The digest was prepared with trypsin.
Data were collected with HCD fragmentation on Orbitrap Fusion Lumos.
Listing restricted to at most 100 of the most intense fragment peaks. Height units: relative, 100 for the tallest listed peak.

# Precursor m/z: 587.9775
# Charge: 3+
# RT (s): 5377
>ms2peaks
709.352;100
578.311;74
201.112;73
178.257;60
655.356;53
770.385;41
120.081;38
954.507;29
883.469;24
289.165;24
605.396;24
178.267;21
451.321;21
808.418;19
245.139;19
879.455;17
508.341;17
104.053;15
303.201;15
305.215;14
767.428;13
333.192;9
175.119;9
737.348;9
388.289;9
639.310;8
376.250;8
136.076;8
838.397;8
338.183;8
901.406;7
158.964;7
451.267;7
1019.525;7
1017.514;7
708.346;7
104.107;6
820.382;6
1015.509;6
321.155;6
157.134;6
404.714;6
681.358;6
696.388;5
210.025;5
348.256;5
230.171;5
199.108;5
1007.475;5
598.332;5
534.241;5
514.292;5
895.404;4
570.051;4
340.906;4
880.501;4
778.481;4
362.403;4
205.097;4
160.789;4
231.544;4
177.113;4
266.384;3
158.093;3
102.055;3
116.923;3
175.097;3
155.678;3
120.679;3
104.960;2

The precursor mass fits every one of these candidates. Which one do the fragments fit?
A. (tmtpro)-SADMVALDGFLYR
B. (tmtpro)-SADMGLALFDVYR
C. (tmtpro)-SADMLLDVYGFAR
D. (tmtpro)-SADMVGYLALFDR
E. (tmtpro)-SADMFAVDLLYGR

(tmtpro)-SADMVALDGFLYR (A). In terms of matched b and y ions, the counts are 12 for A, 6 for B, 3 for C, 5 for D and 3 for E.

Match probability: 99%
Annotated peaks: imm M at 104.053, imm F at 120.081, imm Y at 136.076, y1-NH3 at 158.093, y1 at 175.119, internal GF at 205.097, cleaved tag at 305.215, y2-NH3 at 321.155, y2 at 338.183, y3 at 451.267, b3 at 578.311, y4 at 598.332, y5 at 655.356, a4 at 681.358, b4 at 709.352, y6 at 770.385, b5 at 808.418, b6 at 879.455, y7 at 883.469, y8 at 954.507